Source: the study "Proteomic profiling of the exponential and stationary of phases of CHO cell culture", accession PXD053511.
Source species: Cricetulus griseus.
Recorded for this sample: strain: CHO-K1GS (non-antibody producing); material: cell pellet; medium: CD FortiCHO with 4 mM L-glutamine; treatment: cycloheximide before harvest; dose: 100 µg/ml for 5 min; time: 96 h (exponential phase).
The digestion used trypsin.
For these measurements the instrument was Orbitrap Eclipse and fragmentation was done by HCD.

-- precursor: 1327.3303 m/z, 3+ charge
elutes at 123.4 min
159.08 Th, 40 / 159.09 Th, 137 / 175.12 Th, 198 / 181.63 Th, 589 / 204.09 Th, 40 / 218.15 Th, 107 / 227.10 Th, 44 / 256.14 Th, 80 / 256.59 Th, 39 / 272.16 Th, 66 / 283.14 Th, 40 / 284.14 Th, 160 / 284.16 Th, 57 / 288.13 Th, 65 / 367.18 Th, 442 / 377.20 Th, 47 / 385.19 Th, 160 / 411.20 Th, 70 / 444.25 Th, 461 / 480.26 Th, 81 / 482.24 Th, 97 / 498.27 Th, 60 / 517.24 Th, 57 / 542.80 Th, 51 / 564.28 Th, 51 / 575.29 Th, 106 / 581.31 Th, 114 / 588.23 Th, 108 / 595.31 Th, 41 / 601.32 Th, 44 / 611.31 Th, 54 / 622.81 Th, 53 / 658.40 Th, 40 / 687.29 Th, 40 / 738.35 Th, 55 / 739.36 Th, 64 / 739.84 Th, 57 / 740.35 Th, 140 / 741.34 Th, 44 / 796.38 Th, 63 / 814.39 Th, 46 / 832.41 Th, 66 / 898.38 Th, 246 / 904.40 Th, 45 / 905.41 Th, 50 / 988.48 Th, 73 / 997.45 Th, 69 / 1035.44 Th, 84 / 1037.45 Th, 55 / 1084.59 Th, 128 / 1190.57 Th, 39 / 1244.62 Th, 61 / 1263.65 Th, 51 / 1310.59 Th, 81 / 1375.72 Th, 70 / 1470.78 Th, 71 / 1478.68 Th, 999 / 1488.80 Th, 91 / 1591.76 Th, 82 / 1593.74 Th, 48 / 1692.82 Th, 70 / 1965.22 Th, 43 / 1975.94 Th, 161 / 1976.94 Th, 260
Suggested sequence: LASLTDGSSPVSFLIWTTQPWTIPANQAVC[Carbamidomethyl]YMPEAK
P(correct): 90%
Alternatives: -
Modified residues: carbamidomethylation on C30
Formula: C181H275N43O54S2
Monoisotopic mass: 3978.9536 Da
Precursor error: +3.9 ppm
Bonds covered: 16 of 35
Precursor neutral mass: 3978.969 Da
Residues the ladder does not order: L1-S3, L4-D6, G7-S9, P10-L14, W16-Q19, P20-W21, P24-A25, N26-A28, P33-E34, A35-K36
What each peak is:
159.08 Th, 40 (internal AS) / 159.09 Th, 137 (imm(W)) / 175.12 Th, 198 (?) / 181.63 Th, 589 (?) / 204.09 Th, 40 (?) / 218.15 Th, 107 (y2) / 227.10 Th, 44 (internal PE) / 256.14 Th, 80 (internal PW-CO) / 256.59 Th, 39 (?) / 272.16 Th, 66 (b3) / 283.14 Th, 40 (internal PAN) / 284.14 Th, 160 (internal PW) / 284.16 Th, 57 (internal SPV) / 288.13 Th, 65 (internal WT) / 367.18 Th, 442 (internal PWT-H2O) / 377.20 Th, 47 (?) / 385.19 Th, 160 (internal PWT) / 411.20 Th, 70 (internal PANQ) / 444.25 Th, 461 (y4) / 480.26 Th, 81 (?) / 482.24 Th, 97 (internal PANQA) / 498.27 Th, 60 (internal PWTI) / 517.24 Th, 57 (internal WTTQ) / 542.80 Th, 51 (?) / 564.28 Th, 51 (?) / 575.29 Th, 106 (y5) / 581.31 Th, 114 (internal PANQAV) / 588.23 Th, 108 (?) / 595.31 Th, 41 (?) / 601.32 Th, 44 (b6) / 611.31 Th, 54 (?) / 622.81 Th, 53 (?) / 658.40 Th, 40 (?) / 687.29 Th, 40 (?) / 738.35 Th, 55 (y6) / 739.36 Th, 64 (?) / 739.84 Th, 57 (y13(2+)) / 740.35 Th, 140 (?) / 741.34 Th, 44 (?) / 796.38 Th, 63 (y14(2+)) / 814.39 Th, 46 (b9-H2O) / 832.41 Th, 66 (b9) / 898.38 Th, 246 (y7) / 904.40 Th, 45 (?) / 905.41 Th, 50 (?) / 988.48 Th, 73 (y17(2+)) / 997.45 Th, 69 (y8) / 1035.44 Th, 84 (?) / 1037.45 Th, 55 (?) / 1084.59 Th, 128 (?) / 1190.57 Th, 39 (?) / 1244.62 Th, 61 (b13-H2O) / 1263.65 Th, 51 (?) / 1310.59 Th, 81 (y11) / 1375.72 Th, 70 (b14) / 1470.78 Th, 71 (b15-H2O) / 1478.68 Th, 999 (y13) / 1488.80 Th, 91 (b15) / 1591.76 Th, 82 (y14) / 1593.74 Th, 48 (?) / 1692.82 Th, 70 (y15) / 1965.22 Th, 43 (?) / 1975.94 Th, 161 (y17) / 1976.94 Th, 260 (y17+i)